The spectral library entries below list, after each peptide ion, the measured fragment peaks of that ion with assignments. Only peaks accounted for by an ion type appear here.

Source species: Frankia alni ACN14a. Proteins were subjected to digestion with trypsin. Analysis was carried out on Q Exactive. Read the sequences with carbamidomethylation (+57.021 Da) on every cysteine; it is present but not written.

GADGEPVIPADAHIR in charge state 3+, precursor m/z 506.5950
991.568 = 4 <y9>,
892.500 = 14 <y8>,
779.416 = 100 <y7>,
762.393 = 4 <y7-NH3>,
682.362 = 8 <y6>,
611.327 = 6 <y5>,
496.299 = 17 <y4>,
446.753 = 8 <y8++>,
430.157 = 5 <b5>,
412.145 = 5 <b5-H2O>,
390.212 = 30 <y7++>,
310.212 = 13 <int PVI>,
302.098 = 7 <int DGE>,
301.115 = 3 <b4>,
288.203 = 3 <y2>,
244.093 = 12 <b3>,
213.160 = 4 <int VI>,
197.129 = 81 <int PV>,
187.071 = 13 <int AD>,
185.165 = 8 <int VI-CO>,
175.119 = 19 <y1>,
173.056 = 6 <int DG>,
169.134 = 35 <int PV-CO>,
169.098 = 4 <int PA>,
159.076 = 5 <int AD-CO>,
141.102 = 4 <int PA-CO>,
129.066 = 23 <b2>,
110.072 = 6 <H immonium>
Assignment confidence: 99%

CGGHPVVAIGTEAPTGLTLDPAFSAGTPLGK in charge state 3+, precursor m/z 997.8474
1946.982 = 5 <b20>,
1742.943 = 12 <y18>,
1544.834 = 7 <y16>,
1487.804 = 5 <y15>,
1374.729 = 28 <y14>,
1273.680 = 23 <y13>,
1249.601 = 75 <b13>,
1232.584 = 10 <b13-H2O isotope>,
1231.591 = 7 <b13-H2O>,
1221.604 = 6 <a13>,
1178.565 = 25 <b12>,
1160.592 = 49 <y12>,
1143.589 = 4 <y12-H2O isotope>,
1142.580 = 4 <y12-H2O>,
1049.520 = 7 <b11>,
1045.569 = 100 <y11>,
1031.509 = 7 <b11-H2O>,
1027.559 = 9 <y11-H2O>,
891.451 = 36 <b9>,
877.477 = 14 <y9>,
871.971 = 9 <y18++>,
863.461 = 7 <y18-NH3++>,
851.425 = 5 <b18-H2O++ isotope>,
850.929 = 4 <b18-H2O++>,
778.367 = 27 <b8>,
743.858 = 5 <b16-H2O++>,
730.412 = 20 <y8>,
707.330 = 20 <b7>,
679.333 = 4 <a7>,
643.378 = 11 <y7>,
625.298 = 7 <b13++>,
616.298 = 7 <b13-H2O++>,
608.261 = 10 <b6>,
589.784 = 8 <b12++>,
580.780 = 14 <b12-H2O++>,
572.342 = 14 <y6>,
525.265 = 6 <b11++>,
523.288 = 8 <y11++>,
516.256 = 9 <b11-H2O++>,
515.319 = 6 <y5>,
470.262 = 7 <int PTGLT>,
414.271 = 53 <y4>,
412.139 = 13 <b4>,
384.145 = 5 <a4>,
369.214 = 10 <int PTGL>,
341.218 = 12 <int VAIG>,
317.218 = 4 <y3>,
256.129 = 11 <int PTG>,
238.119 = 13 <int PTG-H2O>
Assignment confidence: 99%

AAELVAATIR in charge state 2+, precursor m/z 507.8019
872.518 = 16 <y8>,
743.477 = 35 <y7>,
630.394 = 78 <y6>,
531.325 = 100 <y5>,
389.250 = 10 <y3>,
385.207 = 20 <b4>,
357.213 = 8 <a4>,
288.203 = 5 <y2>,
272.124 = 66 <b3>,
244.130 = 7 <a3>,
243.134 = 16 <int EL>,
215.139 = 16 <int TI>,
213.160 = 13 <int LV>,
197.129 = 7 <int TI-H2O>,
185.165 = 19 <int LV-CO>,
175.119 = 48 <y1>,
173.093 = 14 <int AT>,
171.113 = 7 <int VA>,
158.092 = 6 <y1-NH3>,
143.118 = 8 <int VA-CO>,
143.082 = 85 <b2>,
115.087 = 37 <a2>,
112.087 = 5 <R-NH3 immonium>,
102.056 = 22 <E immonium>,
86.097 = 76 <L/I immonium>,
84.045 = 5 <E-H2O immonium>,
72.082 = 34 <V immonium>
Assignment confidence: 99%

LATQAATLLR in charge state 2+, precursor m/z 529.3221
944.556 = 12 <y9>,
873.516 = 37 <y8>,
772.468 = 32 <y7>,
755.443 = 13 <y7-NH3>,
644.410 = 100 <y6>,
573.372 = 53 <y5>,
502.335 = 22 <y4>,
463.774 = 16 <y9-H2O++>,
437.262 = 3 <y8++>,
428.256 = 12 <y8-H2O++>,
401.287 = 9 <y3>,
396.226 = 4 <b4-H2O>,
377.732 = 18 <y7-H2O++>,
372.190 = 5 <int ATQA>,
301.151 = 12 <int ATQ>,
288.203 = 10 <y2>,
286.176 = 8 <b3>,
283.140 = 11 <int ATQ-H2O>,
271.177 = 5 <y2-NH3>,
268.165 = 7 <b3-H2O>,
230.114 = 34 <int TQ>,
212.103 = 13 <int TQ-H2O>,
200.103 = 8 <int QA>,
185.129 = 51 <b2>,
175.119 = 29 <y1>,
173.092 = 9 <int AT>,
158.092 = 3 <y1-NH3>,
157.134 = 47 <a2>,
155.082 = 5 <int AT-H2O>,
145.097 = 3 <int AT-CO>,
143.082 = 5 <int AA>,
115.087 = 5 <int AA-CO>,
112.087 = 3 <R-NH3 immonium>,
101.072 = 12 <Q immonium>,
86.097 = 69 <L/I immonium>,
84.045 = 11 <Q-NH3 immonium>,
74.061 = 13 <T immonium>
Assignment confidence: 99%